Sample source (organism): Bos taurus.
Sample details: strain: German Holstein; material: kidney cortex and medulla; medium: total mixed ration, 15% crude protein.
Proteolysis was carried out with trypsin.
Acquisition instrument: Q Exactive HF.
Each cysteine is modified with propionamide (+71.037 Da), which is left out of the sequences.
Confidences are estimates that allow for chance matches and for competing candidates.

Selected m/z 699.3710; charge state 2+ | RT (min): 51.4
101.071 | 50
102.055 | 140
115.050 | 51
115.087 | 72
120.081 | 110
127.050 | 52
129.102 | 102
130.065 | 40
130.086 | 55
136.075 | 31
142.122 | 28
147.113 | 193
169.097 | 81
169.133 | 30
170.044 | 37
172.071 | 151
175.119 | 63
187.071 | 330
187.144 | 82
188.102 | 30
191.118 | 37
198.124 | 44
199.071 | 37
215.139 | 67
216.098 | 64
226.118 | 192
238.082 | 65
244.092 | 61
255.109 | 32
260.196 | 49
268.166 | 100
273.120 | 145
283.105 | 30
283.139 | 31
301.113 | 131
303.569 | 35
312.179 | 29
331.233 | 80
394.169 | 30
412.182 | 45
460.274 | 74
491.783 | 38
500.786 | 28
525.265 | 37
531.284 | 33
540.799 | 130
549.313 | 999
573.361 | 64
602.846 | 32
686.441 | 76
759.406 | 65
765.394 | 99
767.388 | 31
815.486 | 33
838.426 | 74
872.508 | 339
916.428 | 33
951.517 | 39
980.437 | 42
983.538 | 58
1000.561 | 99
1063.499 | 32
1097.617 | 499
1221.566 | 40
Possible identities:
#1 GGGEPQGELLEAIK: high, 99%
PTMs: none
Theoretical neutral mass: 1396.7198 Da
Precursor error: +5.5 ppm
Intensity explained: 72%
Bond coverage: 12 of 13
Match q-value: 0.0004
Source protein: Superoxide dismutase [Mn], mitochondrial (SOD2, P41976)
Organism: Bos taurus
Order not shown by the fragments: none
Fragment ions:
- y10^2+, 549.313
- y10, 1097.617
- y8, 872.508
- internal GE, 187.071
- y1, 147.113
- internal PQ, 226.118
- b3, 172.071
- a4, 273.120
- Imm-E, 102.055
- b4, 301.113
- y10-NH3^2+, 540.799
- y1-H2O, 129.102
- y9, 1000.561
- y3, 331.233
- y6, 686.441
- y4, 460.274
- y5, 573.361
- internal GGE, 244.092
- y9-NH3, 983.538
- y1-NH3, 130.086
- b2, 115.050
- Imm-Q, 101.071
- y2, 260.196
- internal GEPQ, 412.182
- internal PQ-CO, 198.124
- y9-H2O^2+, 491.783
- internal PQGEL, 525.265
- y7, 815.486
- internal PQG, 283.139
- b4-H2O, 283.105
- y9^2+, 500.786